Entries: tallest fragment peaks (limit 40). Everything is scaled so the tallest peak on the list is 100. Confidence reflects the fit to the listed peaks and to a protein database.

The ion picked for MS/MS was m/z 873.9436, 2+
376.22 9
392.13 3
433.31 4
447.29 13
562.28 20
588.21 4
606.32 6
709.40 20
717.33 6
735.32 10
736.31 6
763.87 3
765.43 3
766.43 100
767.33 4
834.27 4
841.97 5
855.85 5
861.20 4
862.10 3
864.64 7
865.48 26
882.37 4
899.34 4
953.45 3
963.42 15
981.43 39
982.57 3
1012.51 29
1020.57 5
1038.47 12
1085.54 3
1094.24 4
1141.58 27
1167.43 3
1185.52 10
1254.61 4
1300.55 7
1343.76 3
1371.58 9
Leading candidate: FEDTLEFVGFDAK(tmt) 99%
PTMs: a TMT 6/10/11-plex tag on K13
Calculated monoisotopic mass: 1745.8715 Da
Intensity explained: 90%
Taxon: Homo sapiens
Neutral mass: 1745.873 Da
Residues whose order the peaks leave open: F1-D3
Assigned peaks: 376.22 (y1); 392.13 (b3); 433.31 (y6 2+); 447.29 (y2); 562.28 (y3); 588.21 (b5-H2O); 606.32 (b5); 709.40 (y4); 717.33 (b6-H2O); 735.32 (b6); 736.31 (b6 M+1); 766.43 (y5); 767.33 (y5 M+1); 865.48 (y6); 882.37 (b7); 953.45 (a8); 963.42 (b8-H2O); 981.43 (b8); 982.57 (b8 M+1); 1012.51 (y7); 1020.57 (b9-H2O); 1038.47 (b9); 1141.58 (y8); 1167.43 (b10-H2O); 1185.52 (b10); 1254.61 (y9); 1300.55 (b11); 1371.58 (b12)

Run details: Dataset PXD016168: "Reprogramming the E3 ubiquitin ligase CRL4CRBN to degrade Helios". Source organism: Homo sapiens. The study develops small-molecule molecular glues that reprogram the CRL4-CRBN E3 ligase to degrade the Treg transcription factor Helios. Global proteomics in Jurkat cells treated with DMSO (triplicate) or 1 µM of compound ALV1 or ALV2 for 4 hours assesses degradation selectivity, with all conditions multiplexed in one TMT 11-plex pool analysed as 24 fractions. Sample conditions: run type: fraction series; strain: Jurkat; material: cells; health: T-cell acute lymphoblastic leukemia cell line; time: 4 hours; tmt channels: vehicle (DMSO) x3, ALV1 1 µM, ALV2 1 µM; fraction: 5. Protein cleavage by trypsin. How were the spectra acquired? On Orbitrap Fusion Lumos, using CID. Low-resolution MS/MS; allow 0.5 m/z on fragment masses.